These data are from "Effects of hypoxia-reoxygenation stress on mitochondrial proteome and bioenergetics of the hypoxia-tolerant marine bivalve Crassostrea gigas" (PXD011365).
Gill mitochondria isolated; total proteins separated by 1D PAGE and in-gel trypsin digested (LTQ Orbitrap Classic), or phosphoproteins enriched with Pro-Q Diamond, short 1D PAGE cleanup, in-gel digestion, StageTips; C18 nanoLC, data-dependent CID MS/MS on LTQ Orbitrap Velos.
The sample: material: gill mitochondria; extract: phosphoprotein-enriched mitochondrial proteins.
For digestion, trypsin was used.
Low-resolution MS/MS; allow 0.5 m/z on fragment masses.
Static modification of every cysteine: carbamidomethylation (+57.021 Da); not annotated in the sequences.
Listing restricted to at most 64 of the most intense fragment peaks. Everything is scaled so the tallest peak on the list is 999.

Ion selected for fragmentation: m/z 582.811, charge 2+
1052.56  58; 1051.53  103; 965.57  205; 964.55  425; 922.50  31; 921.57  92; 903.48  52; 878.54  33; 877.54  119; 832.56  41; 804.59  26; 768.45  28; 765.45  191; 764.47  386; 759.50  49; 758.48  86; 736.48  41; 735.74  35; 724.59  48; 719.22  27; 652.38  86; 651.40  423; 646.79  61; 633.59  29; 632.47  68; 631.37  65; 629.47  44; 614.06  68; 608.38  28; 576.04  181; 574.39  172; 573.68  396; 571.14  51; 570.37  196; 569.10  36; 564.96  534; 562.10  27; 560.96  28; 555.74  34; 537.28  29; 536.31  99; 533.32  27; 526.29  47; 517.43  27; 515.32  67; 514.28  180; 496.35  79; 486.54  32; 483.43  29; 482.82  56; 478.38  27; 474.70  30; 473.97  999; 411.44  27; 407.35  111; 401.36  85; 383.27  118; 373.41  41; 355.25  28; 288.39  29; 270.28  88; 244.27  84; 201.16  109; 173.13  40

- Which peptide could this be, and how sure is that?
  ISSLLDEYPK (99%)

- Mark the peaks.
  y8-H2O 2+ (473.97); y8 (964.55); y5 (651.40); p-H2O 2+ (573.68); y6 (764.47); y8 iso1 (965.57); y6 iso1 (765.45); b5 (514.28); y7 (877.54); b4-H2O (383.27); y3 (407.35); b2 (201.16); y9 (1051.53); y4 (536.31); b8 (921.57); b3-H2O (270.28); y5 iso1 (652.38); b7 (758.48); b4 (401.36); y2 (244.27); b5-H2O (496.35); b5 iso1 (515.32); y9 iso1 (1052.56); y8 2+ (482.82); b8-H2O (903.48); b7 iso1 (759.50); b6 (629.47); a4 (373.41); a2 (173.13); y7 iso1 (878.54); b8 iso1 (922.50); b3 (288.39); y4 iso1 (537.28)